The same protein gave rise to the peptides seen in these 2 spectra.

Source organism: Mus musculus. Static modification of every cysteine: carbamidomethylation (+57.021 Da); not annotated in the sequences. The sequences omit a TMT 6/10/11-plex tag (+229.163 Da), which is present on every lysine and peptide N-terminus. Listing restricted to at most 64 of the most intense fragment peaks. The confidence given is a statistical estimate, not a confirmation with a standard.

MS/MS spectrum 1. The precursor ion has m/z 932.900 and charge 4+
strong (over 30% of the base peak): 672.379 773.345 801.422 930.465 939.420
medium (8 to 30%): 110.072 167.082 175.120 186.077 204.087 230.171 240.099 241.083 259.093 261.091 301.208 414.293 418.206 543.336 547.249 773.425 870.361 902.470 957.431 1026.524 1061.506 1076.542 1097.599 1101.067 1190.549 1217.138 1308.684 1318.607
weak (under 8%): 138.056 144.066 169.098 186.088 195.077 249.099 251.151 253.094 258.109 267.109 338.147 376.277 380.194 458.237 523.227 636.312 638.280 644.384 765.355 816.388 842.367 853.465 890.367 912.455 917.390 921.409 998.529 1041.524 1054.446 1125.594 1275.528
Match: ALEEEEMEQVGQAEHLEEEHDPS[+79.9663]PEEQDR (0.99)
Explained peaks:
  930.465 b6
  939.420 y8-H3PO4
  801.422 b5
  773.345 y6
  672.379 b4
  543.336 b3
  110.072 imm. H
  1061.506 b7
  175.120 y1
  230.171 intact tag
  1190.549 b8
  902.470 a6
  414.293 b2
  547.249 y4
  301.208 b1
  240.099 internal-EQ-H2O
  418.206 y3
  773.425 a5
  261.091 internal-EM
  241.083 internal-EE-H2O
  259.093 internal-EE
  1318.607 b9
  253.094 internal-HD
  186.088 internal-GQ
  267.109 internal-EH
  338.147 internal-AEH
  842.367 y7-H3PO4
  251.151 internal-HL
  1054.446 y9-H3PO4
  644.384 a4
  258.109 internal-EQ
  249.099 internal-EH-H2O
  912.455 b6-H2O
  380.194 internal-EHL

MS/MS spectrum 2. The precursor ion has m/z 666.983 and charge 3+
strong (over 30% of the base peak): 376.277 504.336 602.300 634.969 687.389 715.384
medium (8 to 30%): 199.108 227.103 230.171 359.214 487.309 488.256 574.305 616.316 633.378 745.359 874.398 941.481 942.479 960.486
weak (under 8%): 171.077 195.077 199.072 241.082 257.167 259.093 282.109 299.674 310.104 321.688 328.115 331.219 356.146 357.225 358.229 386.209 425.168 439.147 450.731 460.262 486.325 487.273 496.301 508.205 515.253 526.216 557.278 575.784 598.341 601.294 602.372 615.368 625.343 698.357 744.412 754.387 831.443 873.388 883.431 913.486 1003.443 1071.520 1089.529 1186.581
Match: EENLPEES[+79.9663]EEQK (0.99)
Explained peaks:
  602.300 b3
  715.384 b4
  376.277 y1
  687.389 a4
  504.336 y2
  230.171 intact tag
  488.256 b2
  574.305 a3
  633.378 y3
  227.103 internal-PE
  487.309 y2-NH3
  199.108 internal-PE-CO
  359.214 b1
  960.486 y6-H3PO4
  941.481 b6
  942.479 b6 iso1
  241.082 internal-EE-H2O
  615.368 y3-H2O
  1089.529 y7-H3PO4
  259.093 internal-EE
  831.443 y5-H3PO4
  913.486 a6
  356.146 internal-PEE
  331.219 a1
  460.262 a2
  744.412 y4-H2O
  1186.581 y8-H3PO4
  486.325 y2-H2O
  698.357 b4-NH3

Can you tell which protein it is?
Golgi integral membrane protein 4 (Golim4, Q8BXA1).

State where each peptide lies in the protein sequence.
ALEEEEMEQVGQAEHLEEEHDPSPEEQDR (306-334), EENLPEESEEQK (533-544).

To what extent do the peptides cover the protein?
6% of the sequence (41 out of 655 residues).